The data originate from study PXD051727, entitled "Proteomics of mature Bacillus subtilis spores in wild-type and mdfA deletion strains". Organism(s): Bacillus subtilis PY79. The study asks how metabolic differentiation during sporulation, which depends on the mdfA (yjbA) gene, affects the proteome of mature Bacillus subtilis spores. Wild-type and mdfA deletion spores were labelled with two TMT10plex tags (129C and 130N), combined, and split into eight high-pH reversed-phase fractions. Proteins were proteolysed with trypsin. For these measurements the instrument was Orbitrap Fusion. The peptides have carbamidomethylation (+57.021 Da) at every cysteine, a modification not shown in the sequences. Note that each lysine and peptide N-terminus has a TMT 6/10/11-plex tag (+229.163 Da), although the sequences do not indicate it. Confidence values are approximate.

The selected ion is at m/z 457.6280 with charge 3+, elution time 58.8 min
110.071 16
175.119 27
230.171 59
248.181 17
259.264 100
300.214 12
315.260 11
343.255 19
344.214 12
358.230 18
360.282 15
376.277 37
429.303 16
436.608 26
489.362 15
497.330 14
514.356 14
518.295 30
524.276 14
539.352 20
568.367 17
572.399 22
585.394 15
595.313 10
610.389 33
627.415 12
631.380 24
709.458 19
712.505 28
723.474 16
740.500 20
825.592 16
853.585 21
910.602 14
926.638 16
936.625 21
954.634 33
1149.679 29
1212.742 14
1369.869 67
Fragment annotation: 230.171 tag ion | 954.634 b7 | 610.389 b4-NH3 | 518.295 y4 | 712.505 a5 | 175.119 y1 | 631.380 y5 | 853.585 b6 | 936.625 b7-H2O | 740.500 b5 | 539.352 b3-NH3 | 825.592 a6 | 926.638 a7 | 723.474 b5-NH3 | 627.415 b4
Peptide call: RIGALLTIER
Confidence: confident, 99%
Modified residues: only the fixed ones | Chemical formula: C58[13C]4H112N17[15N]O16 | Calculated mass: 1369.8608 Da | Mass error: +1.0 ppm | Share of listed intensity explained: 40% | Cleavages seen: 5 of 9 | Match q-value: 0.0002 | Species: Bacillus subtilis | Precursor neutral mass: 1369.862 Da | Residues whose order the peaks leave open: R1-A4, I8-E9